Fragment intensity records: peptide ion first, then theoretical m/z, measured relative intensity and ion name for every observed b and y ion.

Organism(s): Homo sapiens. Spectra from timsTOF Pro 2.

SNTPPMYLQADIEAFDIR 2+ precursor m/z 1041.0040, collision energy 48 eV
621.336	349	y5
750.378	431	y6
791.339	999	b7
863.462	300	y7
978.489	360	y8
1049.526	491	y9
1103.519	573	b10
1177.585	322	y10
1290.669	404	y11
1584.773	49	y13

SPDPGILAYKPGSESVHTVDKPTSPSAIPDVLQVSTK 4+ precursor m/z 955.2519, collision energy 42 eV
300.119	398	b3
493.779	613	y9^2+
567.277	55	b6
642.335	839	b13^2+
675.404	509	y6
751.398	502	b8
774.472	668	y7
820.449	999	y16^2+
986.552	496	y9
1196.631	570	b12
1203.647	355	y23^2+
1268.169	791	y24^2+
1311.685	545	y25^2+

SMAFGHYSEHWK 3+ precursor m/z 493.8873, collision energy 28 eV
493.728	205	y7^2+
522.238	743	y8^2+
595.773	871	y9^2+
631.291	999	y10^2+
686.326	435	y5
849.389	802	y6
1043.469	623	y8

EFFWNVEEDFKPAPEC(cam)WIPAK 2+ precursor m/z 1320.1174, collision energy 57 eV
315.203	885	y3
424.187	999	b3
774.397	147	y6
823.377	386	b6
903.439	282	y7
1168.582	271	y10
1343.558	277	b10

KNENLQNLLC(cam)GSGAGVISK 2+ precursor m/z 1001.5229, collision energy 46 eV
599.315	508	b5
631.377	324	y7
727.373	391	b6
841.416	335	b7
935.461	463	y10
954.500	536	b8
1067.584	999	b9
1275.673	273	y13
1403.731	854	y14

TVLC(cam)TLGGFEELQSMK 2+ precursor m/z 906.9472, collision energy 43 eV
474.238	588	b4
493.244	602	y4
575.286	588	b5
688.370	367	b6
735.371	999	y6
745.391	654	b7
864.413	500	y7
1011.482	786	y8
1078.524	316	b10
1125.525	874	y10
1238.609	455	y11
1339.656	140	y12
1448.709	500	b13

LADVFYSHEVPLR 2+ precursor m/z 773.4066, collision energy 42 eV
300.155	296	b3
385.256	999	y3
399.224	364	b4
484.324	306	y4
546.292	217	b5
613.367	333	y5
750.426	911	y6
796.388	449	b7
837.458	455	y7
1000.521	160	y8
1147.589	272	y9
1161.557	68	b10
1246.658	150	y10
1361.685	265	y11
1432.722	272	y12